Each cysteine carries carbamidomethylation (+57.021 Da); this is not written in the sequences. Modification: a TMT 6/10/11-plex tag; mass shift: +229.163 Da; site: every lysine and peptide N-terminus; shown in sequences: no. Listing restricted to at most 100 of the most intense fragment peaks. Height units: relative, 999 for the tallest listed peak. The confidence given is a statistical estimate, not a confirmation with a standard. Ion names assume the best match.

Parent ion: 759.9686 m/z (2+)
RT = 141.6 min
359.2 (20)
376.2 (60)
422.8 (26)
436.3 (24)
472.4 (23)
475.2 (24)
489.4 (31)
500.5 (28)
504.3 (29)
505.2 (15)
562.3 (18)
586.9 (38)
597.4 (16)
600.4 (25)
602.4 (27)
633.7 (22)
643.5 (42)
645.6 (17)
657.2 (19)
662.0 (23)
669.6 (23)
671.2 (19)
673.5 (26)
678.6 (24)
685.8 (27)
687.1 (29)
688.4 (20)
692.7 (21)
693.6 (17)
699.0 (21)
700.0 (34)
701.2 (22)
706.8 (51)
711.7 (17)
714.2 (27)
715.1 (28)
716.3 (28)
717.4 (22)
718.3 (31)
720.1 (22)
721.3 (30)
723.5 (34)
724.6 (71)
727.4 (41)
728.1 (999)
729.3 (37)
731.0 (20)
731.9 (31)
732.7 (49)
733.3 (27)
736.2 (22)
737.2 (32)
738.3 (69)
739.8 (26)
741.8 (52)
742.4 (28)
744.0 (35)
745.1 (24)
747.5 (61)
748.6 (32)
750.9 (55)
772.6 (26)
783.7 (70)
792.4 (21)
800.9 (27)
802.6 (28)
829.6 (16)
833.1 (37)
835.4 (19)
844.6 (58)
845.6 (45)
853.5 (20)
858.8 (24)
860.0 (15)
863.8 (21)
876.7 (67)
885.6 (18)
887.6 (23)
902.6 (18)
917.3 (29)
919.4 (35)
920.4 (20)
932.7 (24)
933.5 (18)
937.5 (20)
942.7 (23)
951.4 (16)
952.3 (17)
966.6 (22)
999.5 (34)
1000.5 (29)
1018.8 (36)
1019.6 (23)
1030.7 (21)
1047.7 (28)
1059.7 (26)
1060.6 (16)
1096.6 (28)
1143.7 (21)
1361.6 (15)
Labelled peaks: y1 at 376.2; y2 at 489.4; y3 at 602.4; y5 at 772.6; y7 at 1047.7; b3 at 600.4; b6 at 917.3
Peptide: EIQM[Oxidation]AVLLK, good, 90%
Monoisotopic mass: 1517.9257 Da
Error: -2.0 ppm
Matched intensity: 6%
Backbone bonds with an ion: 6 of 8
Organism: Mus musculus

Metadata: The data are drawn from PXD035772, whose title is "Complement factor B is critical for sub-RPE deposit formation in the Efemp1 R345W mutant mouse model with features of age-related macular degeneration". Sample organism: Mus musculus. Proteins were digested with trypsin. Fragmentation was carried out by CID, with Orbitrap Fusion Lumos as the instrument. Low-resolution MS/MS; allow 0.5 m/z on fragment masses.